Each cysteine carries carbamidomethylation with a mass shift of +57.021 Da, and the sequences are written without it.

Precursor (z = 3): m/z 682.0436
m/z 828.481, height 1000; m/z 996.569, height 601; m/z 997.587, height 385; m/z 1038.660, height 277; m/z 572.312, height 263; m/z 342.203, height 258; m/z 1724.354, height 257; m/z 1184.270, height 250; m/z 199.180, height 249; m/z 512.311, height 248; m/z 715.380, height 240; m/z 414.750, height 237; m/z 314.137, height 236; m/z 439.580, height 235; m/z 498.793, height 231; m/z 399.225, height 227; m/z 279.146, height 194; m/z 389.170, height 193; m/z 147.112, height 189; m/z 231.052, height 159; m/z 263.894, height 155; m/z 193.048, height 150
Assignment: LLDAVLEFM[+15.9949]PAPTDIAAIK
Estimated confidence: 0.90
Elemental formula: C94H154N20O28S
Theoretical neutral mass: 2043.0962 Da
Precursor error: +6.2 ppm
Matched intensity: 60%
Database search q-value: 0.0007
Order not shown by the fragments: L1-D3, A4-V5, L6-F8, P10-A11, P12-I18
Explained peaks:
mz,ion
147.112,y1
199.180,a2
314.137,internal PTD
342.203,b3
399.225,internal LDAV
414.750,y8++
498.793,y10++
512.311,b5
572.312,y11++
828.481,y8
996.569,y10

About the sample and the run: Species in the dataset: Anaerostipes caccae and Pseudoramibacter alactolyticus. Sample conditions: material: cells; time: mid-exponential phase. Digestion: trypsin. Mass spectrometer Q Exactive, fragmentation HCD.